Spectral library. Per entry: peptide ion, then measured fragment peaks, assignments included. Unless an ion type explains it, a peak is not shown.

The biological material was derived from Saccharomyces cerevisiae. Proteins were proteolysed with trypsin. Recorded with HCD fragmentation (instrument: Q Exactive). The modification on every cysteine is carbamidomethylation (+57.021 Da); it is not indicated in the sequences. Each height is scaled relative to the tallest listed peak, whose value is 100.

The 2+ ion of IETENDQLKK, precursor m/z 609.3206
84.081	27	imm(K-NH3)
86.097	100	imm(L/I)
102.055	6	imm(E)
129.102	46	y_1-H2O
130.086	16	y_1-NH3
147.113	33	y_1
215.138	67	a_2
231.096	9	int. ET
243.133	35	b_2
275.207	16	y_2
460.166	5	int. TEND
488.255	7	y_8++
516.348	9	y_4
543.770	9	y_9-H2O++
552.779	6	y_9++
587.268	5	b_5
745.414	9	y_6
874.464	7	y_7
975.509	56	y_8
1104.547	6	y_9
Conf.: 0.99

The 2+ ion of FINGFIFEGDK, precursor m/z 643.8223
120.081	100	imm(F)
129.102	6	y_1-H2O
130.086	3	y_1-NH3
147.112	7	y_1
172.072	4	int. NG
233.165	83	a_2
249.121	2	int. FE-CO
261.159	15	b_2
262.138	2	y_2
277.116	4	int. FE
319.138	13	int. NGF
319.165	8	y_3
375.199	2	b_3
415.193	3	b_4-NH3
430.192	6	y_4-H2O
432.223	5	b_4
448.199	11	y_4
577.263	2	y_5-H2O
595.265	24	y_5
708.351	15	y_6
855.417	4	y_7
912.446	10	y_8
1009.462	7	y_9-NH3
1026.472	25	y_9
Conf.: 0.99

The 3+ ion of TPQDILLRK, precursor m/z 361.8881
84.045	18	imm(Q-NH3)
84.081	13	imm(K-NH3)
86.097	100	imm(L/I)
101.071	6	imm(Q)
112.087	2	imm(R-NH3)
129.102	9	y_1-H2O
130.086	6	y_1-NH3
147.112	13	y_1
171.112	9	a_2
198.124	3	int. PQ-CO
199.108	5	b_2
226.118	16	int. PQ
244.090	3	int. QD
265.194	5	y_4++
286.187	2	y_2-NH3
303.213	8	y_2
321.737	7	y_5++
328.205	29	y_8+++
341.144	22	int. PQD
379.249	6	y_6++
416.297	39	y_3
434.273	17	y_7-H2O++
434.768	18	y_7-NH3++
442.192	12	b_4
443.280	5	y_7++
454.229	8	int. PQDI
491.804	18	y_8++
529.380	28	y_4
642.464	7	y_5
757.486	15	y_6
885.551	9	y_7
Conf.: 0.99

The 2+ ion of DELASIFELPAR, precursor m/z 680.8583
102.055	6	imm(E)
120.081	8	imm(F)
175.118	19	y_1
217.082	35	a_2
245.076	100	b_2
326.181	8	y_3-NH3
343.208	35	y_3
358.160	44	b_3
429.193	5	b_4
456.293	29	y_4
498.216	12	b_5-H2O
585.332	19	y_5
732.401	82	y_6
845.488	24	y_7
932.517	61	y_8
1003.551	43	y_9
1116.631	4	y_10
Conf.: 0.99

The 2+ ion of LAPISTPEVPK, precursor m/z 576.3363
84.044	12	imm(E-H2O)
84.081	27	imm(K-NH3)
86.097	100	imm(L/I)
102.055	41	imm(E)
129.102	30	y_1-H2O
130.086	17	y_1-NH3
147.112	22	y_1
157.133	26	a_2
185.128	16	b_2
226.154	14	y_2-H2O
244.165	80	y_2
282.181	7	b_3
298.177	10	int. PIS
326.170	17	int. PEV
343.234	9	y_3
399.222	7	int. PIST
415.180	6	int. STPE
484.276	37	y_9++
569.329	26	y_5
625.322	6	int. PISTPE
670.371	9	y_6
757.406	91	y_7
870.490	22	y_8
967.540	11	y_9
Conf.: 0.99